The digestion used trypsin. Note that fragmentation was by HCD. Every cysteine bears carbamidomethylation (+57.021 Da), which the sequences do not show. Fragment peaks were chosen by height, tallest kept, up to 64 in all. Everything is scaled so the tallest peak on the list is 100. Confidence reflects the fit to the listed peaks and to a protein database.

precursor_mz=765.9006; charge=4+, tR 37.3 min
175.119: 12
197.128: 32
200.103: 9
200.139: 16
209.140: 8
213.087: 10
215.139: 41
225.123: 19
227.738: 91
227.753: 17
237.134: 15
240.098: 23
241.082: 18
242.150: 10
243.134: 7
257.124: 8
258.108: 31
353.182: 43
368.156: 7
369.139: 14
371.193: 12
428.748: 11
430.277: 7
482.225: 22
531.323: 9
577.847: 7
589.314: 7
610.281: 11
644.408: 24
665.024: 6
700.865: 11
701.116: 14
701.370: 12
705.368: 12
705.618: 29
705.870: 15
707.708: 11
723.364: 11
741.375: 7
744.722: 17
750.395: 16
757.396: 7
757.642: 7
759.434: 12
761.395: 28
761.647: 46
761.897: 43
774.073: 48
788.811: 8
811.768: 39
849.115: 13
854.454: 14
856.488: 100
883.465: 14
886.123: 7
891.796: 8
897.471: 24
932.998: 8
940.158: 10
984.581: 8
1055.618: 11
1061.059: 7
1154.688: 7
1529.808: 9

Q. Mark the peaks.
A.
mz,ion
175.119,y1
200.103,int(AQ)
200.139,int(AK)
209.140,int(VH-CO)
213.087,int(PD)
215.139,a2
225.123,b2-H2O
237.134,int(VH)
240.098,int(QE-H2O)
242.150,int(LQ)
243.134,b2
257.124,int(QQ)
258.108,int(QE)
353.182,b3-H2O
371.193,b3
428.748,y8^2+
430.277,y4
482.225,b4-H2O
531.323,y5
577.847,y11^2+
589.314,y16^3+
610.281,b5-H2O
644.408,y6
665.024,y18^3+
705.368,y25^4+
705.618,y25^4+ iso1
705.870,y25^4+ iso2
707.708,y19^3+
723.364,b6-H2O
741.375,b6
750.395,y20^3+
757.396,b13-H2O^2+
759.434,y7
761.395,p-H2O^4+
761.647,p-NH3^4+
761.897,p-NH3^4+ iso1
774.073,y21^3+
811.768,y22^3+
854.454,y23^3+
856.488,y8
883.465,y16^2+
897.471,y24^3+
932.998,y17^2+
940.158,y25^3+
984.581,y9
1055.618,y10
1061.059,y19^2+
1154.688,y11
1529.808,y14

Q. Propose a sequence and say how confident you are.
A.
1. ELQEQLAQQQVHVEMDVAKPDLTAALR	0.99